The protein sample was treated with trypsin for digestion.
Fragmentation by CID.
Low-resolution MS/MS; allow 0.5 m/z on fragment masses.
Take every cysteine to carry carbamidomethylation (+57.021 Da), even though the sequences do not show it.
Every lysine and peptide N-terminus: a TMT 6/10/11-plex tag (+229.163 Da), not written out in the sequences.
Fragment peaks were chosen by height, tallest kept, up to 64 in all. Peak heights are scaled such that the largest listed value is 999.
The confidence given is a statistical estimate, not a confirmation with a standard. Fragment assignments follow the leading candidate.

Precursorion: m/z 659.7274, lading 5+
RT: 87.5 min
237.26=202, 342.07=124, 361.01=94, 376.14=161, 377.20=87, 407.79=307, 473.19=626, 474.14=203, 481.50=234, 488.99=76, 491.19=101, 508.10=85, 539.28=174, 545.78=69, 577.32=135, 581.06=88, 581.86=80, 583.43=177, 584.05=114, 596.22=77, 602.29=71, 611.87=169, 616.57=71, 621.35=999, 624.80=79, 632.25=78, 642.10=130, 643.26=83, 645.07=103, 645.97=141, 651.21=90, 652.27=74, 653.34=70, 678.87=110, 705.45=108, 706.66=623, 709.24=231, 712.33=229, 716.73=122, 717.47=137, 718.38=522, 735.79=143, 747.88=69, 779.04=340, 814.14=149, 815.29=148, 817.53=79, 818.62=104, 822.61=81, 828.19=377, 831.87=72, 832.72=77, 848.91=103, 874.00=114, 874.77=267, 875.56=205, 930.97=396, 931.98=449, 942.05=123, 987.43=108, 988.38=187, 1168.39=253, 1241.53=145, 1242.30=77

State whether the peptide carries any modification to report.
No, there is none to report.

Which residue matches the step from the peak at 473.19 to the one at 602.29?
A difference of 129.10 is observed; it matches glutamate (E), residue mass 129.04.

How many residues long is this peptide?
24 residues.

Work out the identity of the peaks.
m/z 376.14: y1
m/z 473.19: y2
m/z 237.26: y2^2+
m/z 602.29: y3
m/z 717.47: y4
m/z 814.14: y5
m/z 407.79: y5^2+
m/z 545.78: y7^2+
m/z 831.87: y12^2+
m/z 508.10: b6^2+
m/z 645.07: b9^2+
m/z 874.77: b13^2+
m/z 930.97: b14^2+
m/z 1241.53: b19^2+
m/z 987.43: b15^2+ or a6
m/z 474.14: y2 iso1

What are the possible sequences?
LCYHVLGTDQSEDILCAEFPDEPK
P(correct): 0.99

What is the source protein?
Prolyl endopeptidase (Prep, Q9QUR6), residues 210 to 233.